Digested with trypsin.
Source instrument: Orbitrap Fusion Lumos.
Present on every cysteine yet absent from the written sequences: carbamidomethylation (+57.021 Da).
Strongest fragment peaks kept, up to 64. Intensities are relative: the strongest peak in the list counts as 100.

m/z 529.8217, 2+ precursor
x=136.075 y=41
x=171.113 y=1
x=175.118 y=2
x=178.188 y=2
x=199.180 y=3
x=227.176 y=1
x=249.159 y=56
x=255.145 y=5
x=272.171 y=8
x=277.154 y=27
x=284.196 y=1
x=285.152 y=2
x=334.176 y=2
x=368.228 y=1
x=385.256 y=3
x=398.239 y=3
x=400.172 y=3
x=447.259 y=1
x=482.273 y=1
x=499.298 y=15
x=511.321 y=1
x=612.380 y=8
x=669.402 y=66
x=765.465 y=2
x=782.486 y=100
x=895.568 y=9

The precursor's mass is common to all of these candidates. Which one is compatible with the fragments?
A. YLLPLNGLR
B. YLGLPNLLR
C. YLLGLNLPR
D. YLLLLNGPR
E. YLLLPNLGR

Selected: C, YLLGLNLPR.

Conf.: 0.99
Explained peaks:
- immonium Y, 136.075
- internal LG, 171.113
- y1, 175.118
- internal LL-CO, 199.180
- internal LL, 227.176
- a2, 249.159
- y2-NH3, 255.145
- y2, 272.171
- b2, 277.154
- internal LLG, 284.196
- y3-NH3, 368.228
- y3, 385.256
- internal LGLN, 398.239
- b4, 447.259
- y4-NH3, 482.273
- y4, 499.298
- y5, 612.380
- y6, 669.402
- y7-NH3, 765.465
- y7, 782.486
- y8, 895.568